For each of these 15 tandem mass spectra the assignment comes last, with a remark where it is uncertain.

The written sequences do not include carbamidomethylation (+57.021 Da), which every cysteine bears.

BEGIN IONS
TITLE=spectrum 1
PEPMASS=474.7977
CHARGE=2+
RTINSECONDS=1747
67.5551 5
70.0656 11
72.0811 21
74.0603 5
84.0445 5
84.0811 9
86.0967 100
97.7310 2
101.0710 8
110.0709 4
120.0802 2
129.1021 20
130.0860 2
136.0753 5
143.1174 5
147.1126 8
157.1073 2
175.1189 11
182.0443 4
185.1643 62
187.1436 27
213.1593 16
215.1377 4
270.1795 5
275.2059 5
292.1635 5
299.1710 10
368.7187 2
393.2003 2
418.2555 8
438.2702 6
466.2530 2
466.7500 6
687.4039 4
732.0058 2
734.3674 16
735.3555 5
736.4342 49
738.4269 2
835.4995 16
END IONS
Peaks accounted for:
147.1126,y1 +K
275.2059,y2 +K
438.2702,y3 +Y
736.4342,y6 +GLQ
368.7187,y6²⁺
835.4995,y7 +V
418.2555,y7²⁺
213.1593,b2 +IV
270.1795,b3 +G
129.1021,y1-H2O
130.0860,y1-NH3
185.1643,a2
292.1635,int(YK)
299.1710,int(GLQ)
72.0811,imm V
84.0445,imm Q-NH3
84.0811,imm K-NH3
86.0967,imm L/I
101.0710,imm Q
136.0753,imm Y
Best match: IVGLQYKK (0.99)
Molecular formula: C45H77N11O11 | Backbone bonds with an ion: 6 of 7

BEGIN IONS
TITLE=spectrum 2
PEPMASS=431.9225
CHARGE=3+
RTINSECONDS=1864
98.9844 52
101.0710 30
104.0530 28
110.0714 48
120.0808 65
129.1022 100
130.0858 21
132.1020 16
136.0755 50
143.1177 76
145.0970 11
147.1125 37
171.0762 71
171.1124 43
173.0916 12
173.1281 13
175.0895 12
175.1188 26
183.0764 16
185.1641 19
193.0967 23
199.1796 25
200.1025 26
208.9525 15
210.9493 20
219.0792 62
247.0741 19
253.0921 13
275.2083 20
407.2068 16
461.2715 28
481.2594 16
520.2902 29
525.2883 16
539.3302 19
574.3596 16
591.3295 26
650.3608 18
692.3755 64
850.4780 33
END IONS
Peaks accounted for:
147.1125,y1 +K
275.2083,y2 +K
461.2715,y4 +GE
574.3596,y5 +I
129.1022,y1-H2O
130.0858,y1-NH3
525.2883,y9-H2O²⁺
199.1796,a2
101.0710,imm Q
110.0714,imm H
Best match: LLHDLQIGEKK (0.90)
Molecular formula: C58H100N16O17 | Backbone bonds with an ion: 4 of 10 | Species: Homo sapiens

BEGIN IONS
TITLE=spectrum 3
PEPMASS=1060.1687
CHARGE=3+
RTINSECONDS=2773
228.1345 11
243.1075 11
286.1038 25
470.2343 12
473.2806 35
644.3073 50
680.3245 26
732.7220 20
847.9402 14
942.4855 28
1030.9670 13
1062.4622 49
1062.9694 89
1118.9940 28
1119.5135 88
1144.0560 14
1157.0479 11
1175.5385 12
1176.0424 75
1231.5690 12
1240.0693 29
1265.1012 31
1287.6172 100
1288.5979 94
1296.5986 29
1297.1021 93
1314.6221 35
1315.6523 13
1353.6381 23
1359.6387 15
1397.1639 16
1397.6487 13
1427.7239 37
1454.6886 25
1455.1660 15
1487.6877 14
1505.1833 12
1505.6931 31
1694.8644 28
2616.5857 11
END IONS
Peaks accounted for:
473.2806,y4
1287.6172,y11
644.3073,y11²⁺
1062.4622,y18²⁺
1118.9940,y19²⁺ +I
1175.5385,y20²⁺ +L
1296.5986,y22²⁺ +NQ
942.4855,b9
1062.9694,y18²⁺ iso1
Best match: AVTDSINQLITM(+15.99)CTQQAPGQKECDNALR (0.60)

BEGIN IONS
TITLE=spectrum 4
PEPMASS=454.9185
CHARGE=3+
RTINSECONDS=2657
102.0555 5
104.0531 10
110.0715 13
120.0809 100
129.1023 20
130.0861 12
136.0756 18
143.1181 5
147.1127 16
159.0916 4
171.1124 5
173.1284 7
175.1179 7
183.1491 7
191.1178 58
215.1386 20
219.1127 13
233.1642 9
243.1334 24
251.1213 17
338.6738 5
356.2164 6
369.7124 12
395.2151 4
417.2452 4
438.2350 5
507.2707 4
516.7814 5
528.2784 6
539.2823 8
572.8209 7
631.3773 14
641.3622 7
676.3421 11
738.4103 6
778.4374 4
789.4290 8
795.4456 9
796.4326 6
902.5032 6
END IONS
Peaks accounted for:
147.1127,y1 +K
438.2350,y3 +YQ
539.2823,y4 +T
676.3421,y5 +H
338.6738,y5²⁺
789.4290,y6 +L
395.2151,y6²⁺
902.5032,y7 +I
572.8209,y9²⁺ +LE
219.1127,b2 +AF
129.1023,y1-H2O
130.0861,y1-NH3
507.2707,y8-H2O²⁺
191.1178,a2
215.1386,int(LE-CO)
243.1334,int(LE)
356.2164,int(LEI)
102.0555,imm E
110.0715,imm H
120.0809,imm F
136.0756,imm Y
Best match: AFLEILHTYQK (0.99)
Molecular formula: C65H99N15O17 | Backbone bonds with an ion: 7 of 10 | Species: Homo sapiens

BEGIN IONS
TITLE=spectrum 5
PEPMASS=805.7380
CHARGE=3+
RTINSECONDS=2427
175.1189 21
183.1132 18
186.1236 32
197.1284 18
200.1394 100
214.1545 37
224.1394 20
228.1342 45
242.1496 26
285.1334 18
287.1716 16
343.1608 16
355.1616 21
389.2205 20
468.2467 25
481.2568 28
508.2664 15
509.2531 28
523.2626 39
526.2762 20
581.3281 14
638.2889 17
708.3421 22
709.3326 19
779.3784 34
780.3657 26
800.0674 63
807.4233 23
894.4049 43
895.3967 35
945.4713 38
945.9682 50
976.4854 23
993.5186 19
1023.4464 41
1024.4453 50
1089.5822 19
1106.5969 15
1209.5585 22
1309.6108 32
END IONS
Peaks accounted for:
175.1189,y1 +R
523.2626,y4 +NYA
708.3421,y6 +AN
779.3784,y7 +A
894.4049,y8 +D
1023.4464,y9 +E
1309.6108,y12 +TGK
945.4713,y17²⁺
242.1496,b2 +QL
389.2205,b3 +F
526.2762,b4 +H
993.5186,b8
1106.5969,b9 +I
224.1394,b2-H2O
508.2664,b4-H2O
509.2531,b4-NH3
976.4854,b8-NH3
214.1545,a2
800.0674,precursor-NH3³⁺
186.1236,int(GK)
285.1334,int(FH)
287.1716,int(TGK)
355.1616,int(PEQ)
468.2467,int(PEQL)
581.3281,int(PEQLI)
945.9682,y17²⁺ iso1
1024.4453,y9 iso1
Best match: QLFHPEQLITGKEDAANNYAR (0.99)
Molecular formula: C106H163N31O34 | Backbone bonds with an ion: 11 of 20

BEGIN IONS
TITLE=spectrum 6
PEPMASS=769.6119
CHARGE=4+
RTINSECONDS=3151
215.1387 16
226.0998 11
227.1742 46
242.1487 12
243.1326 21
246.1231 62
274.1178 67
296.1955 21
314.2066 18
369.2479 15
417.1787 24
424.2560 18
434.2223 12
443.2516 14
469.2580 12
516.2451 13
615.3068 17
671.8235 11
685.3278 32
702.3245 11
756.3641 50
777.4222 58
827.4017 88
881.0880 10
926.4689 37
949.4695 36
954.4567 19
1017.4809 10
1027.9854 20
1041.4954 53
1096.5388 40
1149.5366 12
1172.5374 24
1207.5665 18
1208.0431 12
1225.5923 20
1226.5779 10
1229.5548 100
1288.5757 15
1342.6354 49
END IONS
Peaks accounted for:
434.2223,y4
702.3245,y6 +HM
1017.4809,y9 +LMA
954.4567,y17²⁺
1027.9854,y18²⁺ +F
1149.5366,y20²⁺ +NE
1288.5757,y22²⁺ +YD
227.1742,b2 +LI
314.2066,b3 +S
296.1955,b3-H2O
Best match: LISWYDNEFGYSNRVVDLMAHMASKE (0.90)
Molecular formula: C137H203N35O42S2 | Backbone bonds with an ion: 9 of 25 | Species: Homo sapiens

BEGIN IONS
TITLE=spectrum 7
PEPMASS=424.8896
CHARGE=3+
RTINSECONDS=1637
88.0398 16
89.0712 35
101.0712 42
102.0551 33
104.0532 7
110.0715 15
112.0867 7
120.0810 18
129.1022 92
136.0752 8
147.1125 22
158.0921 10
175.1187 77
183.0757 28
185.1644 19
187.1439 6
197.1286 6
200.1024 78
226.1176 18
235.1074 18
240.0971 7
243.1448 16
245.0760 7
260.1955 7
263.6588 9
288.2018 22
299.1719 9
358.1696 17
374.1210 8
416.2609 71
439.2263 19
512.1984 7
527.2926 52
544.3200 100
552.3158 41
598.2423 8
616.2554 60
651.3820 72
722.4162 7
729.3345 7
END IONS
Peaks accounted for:
175.1187,y1 +R
288.2018,y2 +L
416.2609,y3 +Q
544.3200,y4 +Q
243.1448,b2 +NK
358.1696,b3 +D
616.2554,b5 +EE
729.3345,b6 +I
158.0921,y1-NH3
527.2926,y4-NH3
226.1176,b2-NH3
235.1074,b4-H2O²⁺
598.2423,b5-H2O
245.0760,int(DE)
374.1210,int(DEE)
88.0398,imm D
101.0712,imm Q
102.0551,imm E
112.0867,imm R-NH3
Best match: NKDEEIQQLR (0.98)
Molecular formula: C52H89N17O20 | Backbone bonds with an ion: 7 of 9 | Species: Homo sapiens

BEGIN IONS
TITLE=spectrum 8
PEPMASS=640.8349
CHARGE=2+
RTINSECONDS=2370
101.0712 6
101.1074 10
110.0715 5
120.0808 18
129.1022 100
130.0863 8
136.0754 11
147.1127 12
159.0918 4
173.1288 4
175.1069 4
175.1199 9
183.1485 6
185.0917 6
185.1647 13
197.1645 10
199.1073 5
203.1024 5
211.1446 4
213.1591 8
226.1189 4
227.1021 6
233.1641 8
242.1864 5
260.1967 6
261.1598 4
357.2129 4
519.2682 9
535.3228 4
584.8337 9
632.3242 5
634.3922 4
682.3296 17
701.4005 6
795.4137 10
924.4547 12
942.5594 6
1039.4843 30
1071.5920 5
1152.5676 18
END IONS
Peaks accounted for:
175.1199,y1 +R
519.2682,y4 +GTW
682.3296,y5 +Y
795.4137,y6 +L
924.4547,y7 +E
1039.4843,y8 +D
1152.5676,y9 +L
242.1864,b2 +KL
357.2129,b3 +D
101.1074,a1
632.3242,precursor-NH3²⁺
136.0754,imm Y
159.0918,imm W
Best match: KLDELYGTWR (0.99)
Molecular formula: C59H89N15O17 | Backbone bonds with an ion: 7 of 9 | Species: Homo sapiens

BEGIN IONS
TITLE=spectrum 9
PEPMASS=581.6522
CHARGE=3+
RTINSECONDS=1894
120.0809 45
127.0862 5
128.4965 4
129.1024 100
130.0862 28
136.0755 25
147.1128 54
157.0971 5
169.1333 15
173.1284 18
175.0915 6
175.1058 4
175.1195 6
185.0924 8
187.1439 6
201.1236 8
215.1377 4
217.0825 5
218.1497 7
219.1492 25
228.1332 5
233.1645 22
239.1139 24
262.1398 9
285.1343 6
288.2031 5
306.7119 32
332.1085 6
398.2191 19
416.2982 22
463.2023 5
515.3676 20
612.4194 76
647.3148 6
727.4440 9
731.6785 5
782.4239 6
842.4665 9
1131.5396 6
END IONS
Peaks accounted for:
147.1128,y1 +K
416.2982,y3 +IR
515.3676,y4 +V
612.4194,y5 +P
306.7119,y5²⁺
727.4440,y6 +D
842.4665,y7 +D
398.2191,b3 +IFH
1131.5396,b10
129.1024,y1-H2O
130.0862,y1-NH3
782.4239,b7-H2O
233.1645,a2
173.1284,int(TV-CO)
201.1236,int(TV)
217.0825,int(TD)
239.1139,int(HT)
285.1343,int(FH)
332.1085,int(TDD)
120.0809,imm F
Best match: IFHTVTTTDDPVIRK (0.99)
Molecular formula: C78H127N21O24 | Backbone bonds with an ion: 7 of 14 | Species: Homo sapiens

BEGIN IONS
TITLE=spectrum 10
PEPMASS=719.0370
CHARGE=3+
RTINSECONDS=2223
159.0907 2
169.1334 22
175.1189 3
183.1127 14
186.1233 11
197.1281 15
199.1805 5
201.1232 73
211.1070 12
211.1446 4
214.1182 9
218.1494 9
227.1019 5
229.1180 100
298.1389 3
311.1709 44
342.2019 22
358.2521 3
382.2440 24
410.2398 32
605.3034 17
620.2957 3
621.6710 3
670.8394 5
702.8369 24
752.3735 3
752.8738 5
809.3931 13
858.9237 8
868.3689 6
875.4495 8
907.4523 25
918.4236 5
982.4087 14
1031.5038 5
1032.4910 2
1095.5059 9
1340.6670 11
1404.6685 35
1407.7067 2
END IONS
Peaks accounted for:
218.1494,y2 +AK
1404.6685,y12
702.8369,y12²⁺
752.3735,y13²⁺ +V
809.3931,y14²⁺ +N
858.9237,y15²⁺ +V
907.4523,y16²⁺ +P
605.3034,y16³⁺
229.1180,b2 +EV
342.2019,b3 +I
1340.6670,y12-CH4SO
670.8394,y12-CH4SO²⁺
875.4495,y16-CH4SO²⁺
211.1070,b2-H2O
201.1232,a2
169.1334,int(PV-CO)
186.1233,int(VN-CO)
197.1281,int(PV)
211.1446,int(IP)
214.1182,int(VN)
227.1019,int(PE)
298.1389,int(PEA)
311.1709,int(PVN)
410.2398,int(PVNV)
752.8738,y13²⁺ iso1
Best match: EVIPVNVPEAQEEM(+15.99)KEVAK (0.90)
Molecular formula: C93H155N23O33S | Backbone bonds with an ion: 7 of 18 | Species: Homo sapiens

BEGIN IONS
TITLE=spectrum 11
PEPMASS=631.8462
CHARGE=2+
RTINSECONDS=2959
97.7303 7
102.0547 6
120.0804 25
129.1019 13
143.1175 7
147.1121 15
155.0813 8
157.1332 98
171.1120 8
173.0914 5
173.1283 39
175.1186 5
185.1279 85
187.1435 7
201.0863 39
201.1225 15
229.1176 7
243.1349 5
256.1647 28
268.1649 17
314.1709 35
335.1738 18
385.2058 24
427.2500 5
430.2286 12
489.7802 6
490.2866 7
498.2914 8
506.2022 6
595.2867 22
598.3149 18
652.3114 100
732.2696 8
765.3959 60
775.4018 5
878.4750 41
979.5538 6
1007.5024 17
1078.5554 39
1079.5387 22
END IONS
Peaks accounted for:
147.1121,y1 +K
335.1738,y3 +GM
595.2867,y5 +PY
652.3114,y6 +G
765.3959,y7 +L
878.4750,y8 +L
1078.5554,y10 +AE
185.1279,b2 +AL
256.1647,b3 +A
385.2058,b4 +E
498.2914,b5 +L
129.1019,y1-H2O
157.1332,a2
143.1175,int(LG-CO)
155.0813,int(GP)
171.1120,int(LG)
173.0914,int(AE-CO)
201.0863,int(AE)
243.1349,int(EL)
268.1649,int(LGP)
314.1709,int(LAE)
102.0547,imm E
Best match: ALAELLGPYGMK (0.99)
Molecular formula: C58H95N13O16S | Backbone bonds with an ion: 8 of 11 | Species: Homo sapiens

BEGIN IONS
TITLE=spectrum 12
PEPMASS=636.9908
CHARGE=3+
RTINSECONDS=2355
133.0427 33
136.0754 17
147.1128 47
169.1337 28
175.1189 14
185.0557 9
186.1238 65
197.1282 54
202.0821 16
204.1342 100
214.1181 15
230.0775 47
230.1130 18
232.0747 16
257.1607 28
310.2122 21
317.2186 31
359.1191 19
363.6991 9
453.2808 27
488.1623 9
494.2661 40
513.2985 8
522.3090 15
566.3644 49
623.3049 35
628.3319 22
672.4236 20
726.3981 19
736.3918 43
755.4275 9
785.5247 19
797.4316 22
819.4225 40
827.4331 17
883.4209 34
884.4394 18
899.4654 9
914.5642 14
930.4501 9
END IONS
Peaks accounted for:
147.1128,y1 +K
494.2661,y4 +SM(+15.99)I
623.3049,y5 +E
736.3918,y6 +L
883.4209,y7 +M(+15.99)
257.1607,b3 +AGK
453.2808,b5 +PV
566.3644,b6 +I
726.3981,b7 +C
363.6991,b7²⁺
797.4316,b8 +A
819.4225,y7-CH4SO
310.2122,int(PVI)
133.0427,imm C(cam)
Best match: AGKPVICATQM(+15.99)LESM(+15.99)IK (0.99)
Molecular formula: C80H141N21O26S3 | Backbone bonds with an ion: 10 of 16 | Species: Homo sapiens

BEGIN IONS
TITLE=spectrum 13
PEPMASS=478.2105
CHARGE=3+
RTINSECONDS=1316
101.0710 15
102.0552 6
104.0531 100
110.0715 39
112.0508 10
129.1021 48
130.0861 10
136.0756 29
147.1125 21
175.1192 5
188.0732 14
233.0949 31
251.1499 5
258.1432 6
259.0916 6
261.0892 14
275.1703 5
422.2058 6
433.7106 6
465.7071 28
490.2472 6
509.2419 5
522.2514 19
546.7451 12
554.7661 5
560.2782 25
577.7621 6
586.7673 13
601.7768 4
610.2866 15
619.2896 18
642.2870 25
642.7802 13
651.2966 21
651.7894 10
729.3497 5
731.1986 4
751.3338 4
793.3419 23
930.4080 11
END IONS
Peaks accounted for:
147.1125,y1 +K
275.1703,y2 +Q
422.2058,y3 +M(+15.99)
793.3419,y6 +NQE
930.4080,y7 +H
465.7071,y7²⁺
522.2514,y8²⁺ +L
586.7673,y9²⁺ +E
651.2966,y10²⁺ +E
261.0892,b2 +ME
129.1021,y1-H2O
130.0861,y1-NH3
258.1432,y2-NH3
729.3497,y6-CH4SO
433.7106,y7-CH4SO²⁺
490.2472,y8-CH4SO²⁺
577.7621,y9-H2O²⁺
619.2896,y10-CH4SO²⁺
642.2870,y10-H2O²⁺
642.7802,y10-NH3²⁺
233.0949,a2
251.1499,int(LH)
259.0916,int(EE)
101.0710,imm Q
102.0552,imm E
104.0531,imm M
110.0715,imm H
Best match: MEELHNQEM(+15.99)QK (0.99)
Molecular formula: C57H93N17O22S2 | Backbone bonds with an ion: 8 of 10 | Species: Homo sapiens

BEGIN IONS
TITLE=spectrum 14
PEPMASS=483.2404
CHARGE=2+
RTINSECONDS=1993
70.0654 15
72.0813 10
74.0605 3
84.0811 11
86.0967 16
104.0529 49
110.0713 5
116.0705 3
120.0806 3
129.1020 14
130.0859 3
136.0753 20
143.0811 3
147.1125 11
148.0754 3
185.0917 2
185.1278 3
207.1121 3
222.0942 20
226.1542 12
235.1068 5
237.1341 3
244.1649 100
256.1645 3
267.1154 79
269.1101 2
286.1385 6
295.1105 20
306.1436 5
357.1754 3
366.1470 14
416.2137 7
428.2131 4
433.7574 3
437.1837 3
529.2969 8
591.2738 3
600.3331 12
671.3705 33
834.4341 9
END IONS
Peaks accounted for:
147.1125,y1 +K
244.1649,y2 +P
416.2137,y4 +GD
529.2969,y5 +L
600.3331,y6 +A
671.3705,y7 +A
834.4341,y8 +Y
295.1105,b2 +MY
366.1470,b3 +A
437.1837,b4 +A
129.1020,y1-H2O
130.0859,y1-NH3
226.1542,y2-H2O
267.1154,a2
143.0811,int(AA)
185.1278,int(AL)
207.1121,int(YA-CO)
235.1068,int(YA)
256.1645,int(AAL)
286.1385,int(LGD)
306.1436,int(YAA)
357.1754,int(ALGD)
70.0654,imm P
84.0811,imm K-NH3
86.0967,imm L/I
104.0529,imm M
136.0753,imm Y
Best match: MYAALGDPK (0.99)
Molecular formula: C43H68N10O13S | Backbone bonds with an ion: 7 of 8 | Species: Homo sapiens

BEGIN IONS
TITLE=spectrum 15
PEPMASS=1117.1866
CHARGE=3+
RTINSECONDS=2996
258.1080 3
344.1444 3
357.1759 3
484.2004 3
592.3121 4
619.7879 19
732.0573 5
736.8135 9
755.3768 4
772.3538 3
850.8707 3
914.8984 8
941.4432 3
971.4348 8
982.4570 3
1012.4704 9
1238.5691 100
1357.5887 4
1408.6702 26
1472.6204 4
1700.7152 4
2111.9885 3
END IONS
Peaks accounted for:
592.3121,y5
755.3768,y6 +Y
1012.4704,y8 +QE
1238.5691,y10 +PE
619.7879,y10²⁺
1408.6702,y12 +GI
982.4570,b8
1357.5887,b11 +M(+15.99)DL
1472.6204,b12 +D
736.8135,b12²⁺
1700.7152,b14 +VE
850.8707,b14²⁺
914.8984,b15²⁺ +Q
971.4348,b16²⁺ +L
2111.9885,b18 +GI
258.1080,int(EQ)
344.1444,int(DLD)
357.1759,int(VEQ)
484.2004,int(PEQE)
Best match: VSDYEM(+15.99)KLM(+15.99)DLDVEQLGIPEQEYSCVVK (0.90)
Molecular formula: C144H229N33O52S3 | Backbone bonds with an ion: 10 of 27 | Species: Homo sapiens

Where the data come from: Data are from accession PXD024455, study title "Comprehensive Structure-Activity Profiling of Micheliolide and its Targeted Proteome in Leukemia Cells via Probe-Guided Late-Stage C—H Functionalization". organism=Homo sapiens. Experimental condition: strain: M9-ENL1; material: cell lysate; extract: neutravidin pull-down with biotinylated micheliolide probe. The digest was prepared with trypsin. The instrument was Q Exactive Plus, and the fragmentation method was HCD.